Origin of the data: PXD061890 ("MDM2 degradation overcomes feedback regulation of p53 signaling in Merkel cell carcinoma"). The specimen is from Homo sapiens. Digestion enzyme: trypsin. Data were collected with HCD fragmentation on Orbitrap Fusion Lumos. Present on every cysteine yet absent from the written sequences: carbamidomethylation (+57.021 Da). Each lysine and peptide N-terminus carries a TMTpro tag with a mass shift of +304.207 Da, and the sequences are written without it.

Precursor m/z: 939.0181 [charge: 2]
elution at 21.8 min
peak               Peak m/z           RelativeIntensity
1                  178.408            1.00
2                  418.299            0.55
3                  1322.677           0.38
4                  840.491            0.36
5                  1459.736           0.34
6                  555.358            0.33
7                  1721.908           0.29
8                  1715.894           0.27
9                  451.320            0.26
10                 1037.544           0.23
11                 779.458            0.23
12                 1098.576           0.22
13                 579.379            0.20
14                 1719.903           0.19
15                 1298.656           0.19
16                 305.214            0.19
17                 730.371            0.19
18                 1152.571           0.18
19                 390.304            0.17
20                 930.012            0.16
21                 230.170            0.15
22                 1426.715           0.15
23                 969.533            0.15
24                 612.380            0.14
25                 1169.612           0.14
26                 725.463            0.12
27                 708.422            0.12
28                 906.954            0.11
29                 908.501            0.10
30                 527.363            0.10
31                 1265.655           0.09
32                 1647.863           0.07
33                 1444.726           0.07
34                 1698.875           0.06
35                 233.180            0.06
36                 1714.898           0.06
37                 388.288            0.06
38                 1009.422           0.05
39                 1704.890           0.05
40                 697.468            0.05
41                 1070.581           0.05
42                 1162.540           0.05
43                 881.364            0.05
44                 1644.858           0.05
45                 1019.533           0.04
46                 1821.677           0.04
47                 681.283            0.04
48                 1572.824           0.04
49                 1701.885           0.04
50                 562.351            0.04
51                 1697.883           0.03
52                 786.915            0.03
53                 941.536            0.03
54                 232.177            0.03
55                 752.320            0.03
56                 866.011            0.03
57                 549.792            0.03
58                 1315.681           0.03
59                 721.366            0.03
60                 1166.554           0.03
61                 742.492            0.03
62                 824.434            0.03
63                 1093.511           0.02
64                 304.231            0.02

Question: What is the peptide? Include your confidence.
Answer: LHGLDEEAEQK, probability 99%

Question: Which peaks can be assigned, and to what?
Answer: whole tag 305.214 | a1 390.304 | b1 418.299 | y1 451.320 | a2 527.363 | b7^2+ 549.792 | b2 555.358 | y2-NH3 562.351 | y2 579.379 | b3 612.380 | a4 697.468 | y3 708.422 | y10-H2O^2+ 721.366 | b4 725.463 | y10^2+ 730.371 | y4 779.458 | b5 840.491 | y5 908.501 | precursor-H2O^2+ 930.012 | a6 941.536 | b6 969.533 | y6-H2O 1019.533 | y6 1037.544 | a7 1070.581 | b7 1098.576 | y7 1152.571 | b8 1169.612 | y8 1265.655 | b9 1298.656 | y9 1322.677 | b10 1426.715 | y10 1459.736